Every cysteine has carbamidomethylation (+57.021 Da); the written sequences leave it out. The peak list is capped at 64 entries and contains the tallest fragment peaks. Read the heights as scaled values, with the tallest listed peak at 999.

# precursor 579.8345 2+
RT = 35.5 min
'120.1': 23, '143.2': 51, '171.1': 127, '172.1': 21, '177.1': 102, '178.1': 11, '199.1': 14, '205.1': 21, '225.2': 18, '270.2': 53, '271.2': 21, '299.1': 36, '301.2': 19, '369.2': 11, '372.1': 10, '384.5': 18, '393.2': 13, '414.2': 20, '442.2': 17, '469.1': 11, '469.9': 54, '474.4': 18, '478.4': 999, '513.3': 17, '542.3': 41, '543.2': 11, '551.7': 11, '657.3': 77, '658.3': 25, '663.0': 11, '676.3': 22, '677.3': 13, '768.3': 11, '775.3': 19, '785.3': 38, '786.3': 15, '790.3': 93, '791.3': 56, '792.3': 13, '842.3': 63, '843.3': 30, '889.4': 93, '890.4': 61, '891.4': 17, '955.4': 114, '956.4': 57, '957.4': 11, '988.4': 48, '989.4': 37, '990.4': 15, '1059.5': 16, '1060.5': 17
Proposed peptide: VAVVNYASTVK(+8.01)
Posterior probability: 99%
Alternative assignments: none
Formula: C46[13C]6H87N11[15N]2O16
Monoisotopic mass: 1157.6536 Da
Mass error: +0.8 ppm
Explained intensity: 24%
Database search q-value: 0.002
Order taken from the database: V1-A2, Y6-K11
Ion assignments: 676.3 y6; 790.3 y7; 889.4 y8; 988.4 y9; 171.1 b2; 270.2 b3; 143.2 a2; 677.3 y6 isotope; 791.3 y7 isotope; 890.4 y8 isotope; 989.4 y9 isotope

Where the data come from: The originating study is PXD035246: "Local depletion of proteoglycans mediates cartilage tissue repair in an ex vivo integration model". Species sampled: Sus scrofa domesticus. Recorded for this sample: material: articular cartilage explant; medium: SILAC DMEM with 10% dialyzed FBS, heavy arginine and lysine. Digestion enzyme: trypsin. Instrument: Orbitrap Fusion Lumos; fragmentation: HCD. Expect fragment mass errors of up to 0.5 m/z.